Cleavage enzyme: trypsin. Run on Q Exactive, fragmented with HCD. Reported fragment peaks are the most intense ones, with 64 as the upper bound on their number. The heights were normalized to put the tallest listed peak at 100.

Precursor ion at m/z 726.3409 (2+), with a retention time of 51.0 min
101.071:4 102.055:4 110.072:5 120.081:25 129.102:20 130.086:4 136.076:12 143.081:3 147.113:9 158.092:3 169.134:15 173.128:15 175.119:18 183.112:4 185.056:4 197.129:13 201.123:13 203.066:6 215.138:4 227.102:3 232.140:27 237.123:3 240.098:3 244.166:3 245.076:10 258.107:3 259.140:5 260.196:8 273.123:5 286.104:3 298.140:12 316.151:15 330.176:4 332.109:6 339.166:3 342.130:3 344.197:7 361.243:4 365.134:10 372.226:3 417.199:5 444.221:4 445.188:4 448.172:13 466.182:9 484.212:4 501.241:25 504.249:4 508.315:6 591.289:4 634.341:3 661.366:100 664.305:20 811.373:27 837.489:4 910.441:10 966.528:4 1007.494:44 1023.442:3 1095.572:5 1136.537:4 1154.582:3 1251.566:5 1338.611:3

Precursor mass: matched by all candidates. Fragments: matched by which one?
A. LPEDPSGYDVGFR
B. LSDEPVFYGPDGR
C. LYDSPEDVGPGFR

Answer: B
Matched b and y ion counts: 2 for A, 14 for B and 2 for C.

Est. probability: 0.99
Peaks accounted for: [(102.06, "Imm-E"), (120.08, "Imm-F"), (136.08, "Imm-Y"), (158.09, "y1-NH3"), (169.13, "internal PV-CO"), (173.13, "a2"), (175.12, "y1"), (183.11, "b2-H2O"), (185.06, "internal SD-H2O"), (197.13, "internal PV"), (201.12, "b2"), (203.07, "internal SD"), (227.10, "internal EP"), (232.14, "y2"), (245.08, "internal DE"), (298.14, "b3-H2O"), (316.15, "b3"), (332.11, "internal SDE"), (342.13, "internal DEP"), (344.20, "internal PVF"), (417.20, "a4"), (444.22, "y4"), (445.19, "b4"), (484.21, "y5-NH3"), (501.24, "y5"), (504.25, "y9++"), (664.31, "y6"), (811.37, "y7"), (910.44, "y8"), (1007.49, "y9"), (1136.54, "y10"), (1251.57, "y11")]